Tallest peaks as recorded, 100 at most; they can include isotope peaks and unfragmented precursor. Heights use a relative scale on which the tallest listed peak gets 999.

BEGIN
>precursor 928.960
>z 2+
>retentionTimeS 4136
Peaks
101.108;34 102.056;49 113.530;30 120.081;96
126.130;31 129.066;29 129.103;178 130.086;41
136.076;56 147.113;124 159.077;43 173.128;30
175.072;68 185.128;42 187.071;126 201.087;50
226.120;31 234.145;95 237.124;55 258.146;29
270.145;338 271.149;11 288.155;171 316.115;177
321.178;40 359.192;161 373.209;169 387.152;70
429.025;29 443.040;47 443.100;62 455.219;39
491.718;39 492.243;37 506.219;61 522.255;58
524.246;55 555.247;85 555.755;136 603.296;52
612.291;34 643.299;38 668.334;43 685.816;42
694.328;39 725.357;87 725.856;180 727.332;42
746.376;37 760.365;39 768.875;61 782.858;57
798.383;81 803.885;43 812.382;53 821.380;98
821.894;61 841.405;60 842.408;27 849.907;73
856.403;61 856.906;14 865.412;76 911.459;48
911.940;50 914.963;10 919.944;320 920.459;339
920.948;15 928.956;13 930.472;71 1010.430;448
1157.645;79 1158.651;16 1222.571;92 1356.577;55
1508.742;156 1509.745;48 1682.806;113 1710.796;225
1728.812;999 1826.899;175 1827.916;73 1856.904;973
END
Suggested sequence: SSLAIGQWEVILNSSSK plus a calcium ion in place of two protons (+37.947 Da), site not determined (90%)
Protein match: Flagellar filament outer layer protein (flaA, A0A0B7GZY3)
Measured neutral mass: 1855.905 Da
Fragment assignments: 101.108 = immonium K, 129.103 = y1-H2O, 130.086 = y1-NH3, 147.113 = y1, 175.072 = b2, 234.145 = y2, 270.145 = b3-H2O, 271.149 = b3-H2O 13C, 288.155 = b3, 321.178 = y3, 359.192 = b4, 522.255 = y5, 919.944 = parent-H2O^2+, 920.459 = parent-NH3^2+, 928.956 = parent^2+, 1010.430 = b9, 1222.571 = b11, 1682.806 = a16, 1710.796 = b16, 1856.904 = parent

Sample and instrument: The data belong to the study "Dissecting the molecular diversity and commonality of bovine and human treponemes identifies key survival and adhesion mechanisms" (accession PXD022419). Proteolytic enzyme: trypsin. Which instrument? Q Exactive.